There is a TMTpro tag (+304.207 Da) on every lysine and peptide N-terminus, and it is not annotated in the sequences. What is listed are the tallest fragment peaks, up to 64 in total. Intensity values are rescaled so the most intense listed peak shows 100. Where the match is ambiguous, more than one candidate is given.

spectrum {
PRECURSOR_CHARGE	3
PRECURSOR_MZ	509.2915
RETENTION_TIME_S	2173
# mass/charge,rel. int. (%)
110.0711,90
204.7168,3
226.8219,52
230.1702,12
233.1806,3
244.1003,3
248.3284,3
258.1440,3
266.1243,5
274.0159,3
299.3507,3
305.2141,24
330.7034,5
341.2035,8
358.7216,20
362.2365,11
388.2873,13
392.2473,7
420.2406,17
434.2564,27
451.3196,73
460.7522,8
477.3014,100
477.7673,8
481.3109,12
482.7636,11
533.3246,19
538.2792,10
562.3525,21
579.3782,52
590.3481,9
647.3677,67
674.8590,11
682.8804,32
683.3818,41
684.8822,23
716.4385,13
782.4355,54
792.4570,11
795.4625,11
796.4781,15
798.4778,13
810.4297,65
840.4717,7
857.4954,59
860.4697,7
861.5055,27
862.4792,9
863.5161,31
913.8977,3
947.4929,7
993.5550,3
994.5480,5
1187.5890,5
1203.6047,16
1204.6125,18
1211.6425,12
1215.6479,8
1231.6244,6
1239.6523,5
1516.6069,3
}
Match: EVGGYHQK (99%)
Modifications: only the fixed ones; Formula: C56[13C]14H110N14[15N]4O19; Monoisotopic mass: 1524.8546 Da; Precursor mass error: -1.2 ppm; Intensity explained: 46%; Bonds covered: 7 of 7; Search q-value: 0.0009; From protein: PilZ domain-containing protein (Bd0378, Q6MQT2); Protein positions: 123-130; Organism: Bdellovibrio bacteriovorus; Residues the ladder does not order: none
Explained peaks: 110.07 [immonium H], 451.32 [y1], 647.37 [b4], 810.43 [b5], 782.44 [a5], 579.38 [y2], 434.26 [b1], 305.21 [whole tag], 562.35 [a3], 358.72 [y3++], 533.32 [b2], 716.44 [y3], 538.28 [b7++], 590.35 [b3], 862.48 [y4-NH3], 947.49 [b6]

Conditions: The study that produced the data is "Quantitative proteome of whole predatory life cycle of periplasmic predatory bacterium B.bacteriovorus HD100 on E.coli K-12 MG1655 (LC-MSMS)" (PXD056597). The material is from Bdellovibrio bacteriovorus HD100. Digestion of the proteins employed trypsin. Measured on Orbitrap Fusion Lumos.